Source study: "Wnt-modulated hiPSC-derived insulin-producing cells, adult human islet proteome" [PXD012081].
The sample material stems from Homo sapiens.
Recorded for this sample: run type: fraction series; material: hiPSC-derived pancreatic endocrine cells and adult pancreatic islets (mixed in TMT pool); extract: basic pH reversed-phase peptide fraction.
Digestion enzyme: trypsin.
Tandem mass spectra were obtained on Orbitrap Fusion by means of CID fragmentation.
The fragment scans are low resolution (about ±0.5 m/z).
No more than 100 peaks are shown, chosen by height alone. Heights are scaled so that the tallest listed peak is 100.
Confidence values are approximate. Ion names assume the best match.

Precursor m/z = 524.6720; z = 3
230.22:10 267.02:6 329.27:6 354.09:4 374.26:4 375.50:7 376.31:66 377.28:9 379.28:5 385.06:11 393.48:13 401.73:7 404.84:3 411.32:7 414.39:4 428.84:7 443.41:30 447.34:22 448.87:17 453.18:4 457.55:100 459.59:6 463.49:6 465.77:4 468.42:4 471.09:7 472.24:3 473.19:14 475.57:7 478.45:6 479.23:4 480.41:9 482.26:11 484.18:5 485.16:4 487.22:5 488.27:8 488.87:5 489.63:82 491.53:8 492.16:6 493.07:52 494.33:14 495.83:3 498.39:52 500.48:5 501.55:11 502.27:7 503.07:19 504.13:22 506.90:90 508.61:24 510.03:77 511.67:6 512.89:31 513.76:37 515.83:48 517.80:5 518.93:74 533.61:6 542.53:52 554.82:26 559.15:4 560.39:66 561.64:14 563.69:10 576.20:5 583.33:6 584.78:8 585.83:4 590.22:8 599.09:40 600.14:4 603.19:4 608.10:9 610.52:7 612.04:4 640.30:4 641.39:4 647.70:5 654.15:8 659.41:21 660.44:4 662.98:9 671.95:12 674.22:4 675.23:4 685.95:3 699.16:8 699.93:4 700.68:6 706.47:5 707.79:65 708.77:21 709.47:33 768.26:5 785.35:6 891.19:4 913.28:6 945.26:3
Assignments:
376.31	y_1
489.63	y_2
560.39	y_3
659.41	y_4
785.35	b_5
393.48	b_5^2+
457.55	b_6^2+
506.90	b_7^2+
542.53	b_8^2+
599.09	b_9^2+
482.26	b_2-17
518.93	precursor-18^3+
377.28	y_1 isotope
660.44	y_4 isotope
Likeliest peptide: [+229.1629]-RLTGQQVAIK[+229.1629]
Estimated confidence: 0.98
Molecular formula: C64[13C]8H128N18[15N]2O18
Theoretical neutral mass: 1570.9925 Da
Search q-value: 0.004
Species: Homo sapiens
Observed mass: 1570.994 Da